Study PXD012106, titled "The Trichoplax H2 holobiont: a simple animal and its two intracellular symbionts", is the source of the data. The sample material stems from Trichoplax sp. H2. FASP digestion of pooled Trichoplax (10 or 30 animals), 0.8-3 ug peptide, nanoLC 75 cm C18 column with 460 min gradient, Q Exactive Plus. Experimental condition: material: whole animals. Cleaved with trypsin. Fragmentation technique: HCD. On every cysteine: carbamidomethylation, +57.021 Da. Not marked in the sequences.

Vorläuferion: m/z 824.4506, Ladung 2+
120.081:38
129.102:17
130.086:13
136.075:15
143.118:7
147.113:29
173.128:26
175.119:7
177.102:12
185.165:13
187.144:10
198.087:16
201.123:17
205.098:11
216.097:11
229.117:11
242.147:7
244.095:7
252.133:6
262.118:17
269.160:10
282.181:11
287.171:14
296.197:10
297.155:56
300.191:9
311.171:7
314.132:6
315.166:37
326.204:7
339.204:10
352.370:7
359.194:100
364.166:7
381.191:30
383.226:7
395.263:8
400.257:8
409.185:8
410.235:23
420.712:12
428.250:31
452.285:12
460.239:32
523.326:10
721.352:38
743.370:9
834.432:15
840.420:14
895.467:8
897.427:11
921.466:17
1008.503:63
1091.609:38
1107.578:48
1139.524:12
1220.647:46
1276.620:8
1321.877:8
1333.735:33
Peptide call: GASVILVSSIGGFTPDK
Posterior probability: 0.99
Modified residues: none
Molecular formula: C74H122N18O24
Monoisotopic mass: 1646.8879 Da
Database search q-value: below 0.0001
Precursor neutral mass: 1646.887 Da
Peaks accounted for: 120.08 Imm-F; 129.10 y1-H2O; 130.09 y1-NH3; 147.11 y1; 173.13 int. SI-CO; 177.10 int. GF-CO; 198.09 b3-H2O; 201.12 int. SI; 205.10 int. GF; 216.10 b3; 262.12 int. GGF; 282.18 int. SVI-H2O; 287.17 a4; 297.16 b4-H2O; 300.19 int. SVI; 314.13 int. TPD; 315.17 b4; 359.19 y3; 400.26 a5; 410.24 b5-H2O; 428.25 b5; 460.24 y4; 523.33 b6-H2O; 721.35 y7; 834.43 y8; 921.47 y9; 1008.50 y10; 1220.65 y12; 1333.74 y13